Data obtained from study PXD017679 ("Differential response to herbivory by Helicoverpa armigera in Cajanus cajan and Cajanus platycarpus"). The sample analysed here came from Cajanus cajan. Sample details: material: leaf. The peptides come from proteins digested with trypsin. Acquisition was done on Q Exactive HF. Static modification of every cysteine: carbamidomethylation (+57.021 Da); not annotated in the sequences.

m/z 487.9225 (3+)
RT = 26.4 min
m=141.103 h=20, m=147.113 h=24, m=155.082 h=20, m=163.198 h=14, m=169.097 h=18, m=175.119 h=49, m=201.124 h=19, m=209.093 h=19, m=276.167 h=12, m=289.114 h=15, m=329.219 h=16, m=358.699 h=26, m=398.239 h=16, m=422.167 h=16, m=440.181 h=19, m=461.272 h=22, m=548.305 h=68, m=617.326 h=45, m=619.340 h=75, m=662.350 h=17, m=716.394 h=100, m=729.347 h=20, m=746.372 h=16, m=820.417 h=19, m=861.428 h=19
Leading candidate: KSLSSNEPASSNIK
Certainty: confident, 99%
PTMs: none
Calculated monoisotopic mass: 1460.7471 Da
Explained intensity: 71%
Residues whose order the peaks leave open: K1-L3, S4-N6, S11-I13
Explained peaks:
716.394 y7
619.340 y6
548.305 y5
617.326 b6
358.699 y7 2+
147.113 y1
461.272 y4
729.347 b7-NH3
141.103 internal PA-CO
201.124 internal SL
169.097 internal PA
329.219 b3
746.372 b7
398.239 b4-H2O
289.114 internal SSN